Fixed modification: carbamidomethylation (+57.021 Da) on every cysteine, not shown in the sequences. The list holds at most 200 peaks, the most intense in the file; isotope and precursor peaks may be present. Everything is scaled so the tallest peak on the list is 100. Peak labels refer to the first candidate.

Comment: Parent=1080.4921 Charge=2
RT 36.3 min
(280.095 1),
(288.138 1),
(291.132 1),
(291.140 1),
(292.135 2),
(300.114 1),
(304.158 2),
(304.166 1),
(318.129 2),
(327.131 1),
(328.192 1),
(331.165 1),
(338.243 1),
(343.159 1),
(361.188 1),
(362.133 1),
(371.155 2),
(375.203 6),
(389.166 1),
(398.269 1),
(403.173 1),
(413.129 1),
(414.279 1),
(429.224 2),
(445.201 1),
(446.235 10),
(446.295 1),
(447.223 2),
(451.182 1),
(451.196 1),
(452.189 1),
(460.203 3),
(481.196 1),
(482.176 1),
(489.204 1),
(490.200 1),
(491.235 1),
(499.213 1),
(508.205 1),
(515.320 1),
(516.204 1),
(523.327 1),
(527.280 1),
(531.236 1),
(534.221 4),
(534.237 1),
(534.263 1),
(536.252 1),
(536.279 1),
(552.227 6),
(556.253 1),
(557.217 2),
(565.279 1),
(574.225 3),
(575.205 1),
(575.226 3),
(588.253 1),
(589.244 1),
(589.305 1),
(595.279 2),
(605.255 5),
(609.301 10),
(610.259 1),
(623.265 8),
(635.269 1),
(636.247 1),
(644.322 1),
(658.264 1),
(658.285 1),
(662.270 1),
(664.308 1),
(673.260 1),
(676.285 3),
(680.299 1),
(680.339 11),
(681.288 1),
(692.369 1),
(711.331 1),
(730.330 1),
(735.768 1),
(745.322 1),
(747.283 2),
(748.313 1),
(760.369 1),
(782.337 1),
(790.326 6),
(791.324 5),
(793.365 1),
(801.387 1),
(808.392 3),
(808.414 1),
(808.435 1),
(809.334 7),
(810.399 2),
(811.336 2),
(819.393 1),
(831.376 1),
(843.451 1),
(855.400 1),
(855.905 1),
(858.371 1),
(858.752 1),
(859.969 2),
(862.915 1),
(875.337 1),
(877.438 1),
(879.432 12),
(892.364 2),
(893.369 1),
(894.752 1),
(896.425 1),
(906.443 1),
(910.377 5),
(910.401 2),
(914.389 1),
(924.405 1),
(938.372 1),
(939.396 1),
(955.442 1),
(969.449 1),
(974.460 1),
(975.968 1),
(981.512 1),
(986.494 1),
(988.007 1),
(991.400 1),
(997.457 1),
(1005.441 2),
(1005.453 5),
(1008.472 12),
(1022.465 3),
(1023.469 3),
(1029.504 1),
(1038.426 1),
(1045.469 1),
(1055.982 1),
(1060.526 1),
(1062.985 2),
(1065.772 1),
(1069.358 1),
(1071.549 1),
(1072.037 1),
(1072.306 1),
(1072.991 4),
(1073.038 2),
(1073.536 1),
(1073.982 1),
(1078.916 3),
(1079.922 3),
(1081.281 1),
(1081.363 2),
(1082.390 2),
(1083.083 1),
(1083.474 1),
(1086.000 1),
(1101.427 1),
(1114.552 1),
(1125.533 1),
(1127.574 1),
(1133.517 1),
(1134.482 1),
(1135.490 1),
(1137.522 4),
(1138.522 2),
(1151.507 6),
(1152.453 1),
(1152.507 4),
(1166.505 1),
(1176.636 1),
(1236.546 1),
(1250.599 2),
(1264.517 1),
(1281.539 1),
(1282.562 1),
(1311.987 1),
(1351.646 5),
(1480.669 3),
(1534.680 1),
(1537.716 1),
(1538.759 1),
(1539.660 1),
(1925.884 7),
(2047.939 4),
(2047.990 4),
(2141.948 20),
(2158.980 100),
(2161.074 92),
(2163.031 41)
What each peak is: 304.158: y2 +ER, 375.203: y3 +A, 446.235: y4 +A, 609.301: y5 +Y, 680.339: y6 +A, 808.392: y7 +Q, 879.432: y8 +A, 1008.472: y9 +E, 1137.522: y10 +E, 1250.599: y11 +L, 1351.646: y12 +T, 1537.716: y14 +GQ[Deamidated], 855.400: y16^2 +TA, 1925.884: y18 +TD, 451.182: b4, 552.227: b5 +T, 623.265: b6 +A, 680.299: b7 +G, 809.334: b8 +Q[Deamidated], 910.377: b9 +T, 1281.539: b12 +LEE, 1480.669: b14 +AQ, 760.369: y14-18^2, 534.221: b5-18, 605.255: b6-18, 662.270: b7-18, 892.364: b9-18, 1005.453: b10-18, 1134.482: b11-18, 1264.517: b12-17, 1534.680: b15-17, 318.129: int TDT, 389.166: int TDTA, 481.196: int YTDT, 452.189: b4+i, 855.905: y16^2+i, 893.369: b9-18+i, 1135.490: b11-18+i, 1138.522: y10+i
Best match: AYTDTAGQ[Deamidated]TLEEAQAYAAER
Match confidence: high
Modifications: deamidation on Q8; Molecular formula: C91H138N24O37; Error: +1.9 ppm; Protein's organism: Caulobacter vibrioides; Precursor neutral mass: 2158.970 Da; Order not fixed by the main ion series: A1-Y2, T3-D4, E19-R20

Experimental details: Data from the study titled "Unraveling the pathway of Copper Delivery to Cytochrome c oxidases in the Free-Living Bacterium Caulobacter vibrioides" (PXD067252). This one is from Caulobacter vibrioides NA1000. Experimental condition: strain: NA1000; material: whole cells. Proteolysis was carried out with trypsin. MS instrument: timsTOF Pro.